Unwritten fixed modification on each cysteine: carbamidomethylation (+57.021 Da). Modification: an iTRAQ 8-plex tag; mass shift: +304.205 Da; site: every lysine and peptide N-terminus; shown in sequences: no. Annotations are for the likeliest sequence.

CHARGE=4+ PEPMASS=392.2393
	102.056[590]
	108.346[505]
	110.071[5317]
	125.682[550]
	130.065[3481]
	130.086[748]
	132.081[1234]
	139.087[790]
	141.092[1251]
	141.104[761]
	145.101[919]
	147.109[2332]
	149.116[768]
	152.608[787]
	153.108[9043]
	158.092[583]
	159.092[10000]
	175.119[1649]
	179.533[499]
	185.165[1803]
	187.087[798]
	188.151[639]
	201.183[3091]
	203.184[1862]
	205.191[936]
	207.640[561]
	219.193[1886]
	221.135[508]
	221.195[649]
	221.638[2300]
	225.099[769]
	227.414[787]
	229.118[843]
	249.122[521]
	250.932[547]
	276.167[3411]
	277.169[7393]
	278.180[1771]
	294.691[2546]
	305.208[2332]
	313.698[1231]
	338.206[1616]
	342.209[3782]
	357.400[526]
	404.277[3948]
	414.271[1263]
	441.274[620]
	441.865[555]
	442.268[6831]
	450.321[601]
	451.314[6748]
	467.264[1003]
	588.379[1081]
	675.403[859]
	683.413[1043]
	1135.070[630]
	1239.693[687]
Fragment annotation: 451.314 -> y1; 442.268 -> b1; 221.638 -> b1(2+); 278.180 -> b2(2+); 313.698 -> b3(2+); 683.413 -> b4; 342.209 -> b4(2+); 414.271 -> a1; 110.071 -> immonium H; 159.092 -> immonium W; 305.208 -> tag ion
Best match: HIAGFWVK
Probability correct: 95%
Could also be: none
PTMs: only the fixed ones
Elemental formula: C62[13C]14H116N18[15N]2O15
Calculated monoisotopic mass: 1564.9339 Da
Cleavages seen: 5 of 7
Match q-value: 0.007
Observed mass: 1564.928 Da

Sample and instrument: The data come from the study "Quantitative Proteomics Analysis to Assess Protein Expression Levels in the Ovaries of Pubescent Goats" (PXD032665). The sample is from Capra hircus. Conditions of this sample: strain: Anhui white goat; material: ovary; itraq mix: prepubertal and pubertal ovaries. Protein digestion was performed with trypsin. Instrument = Q Exactive HF.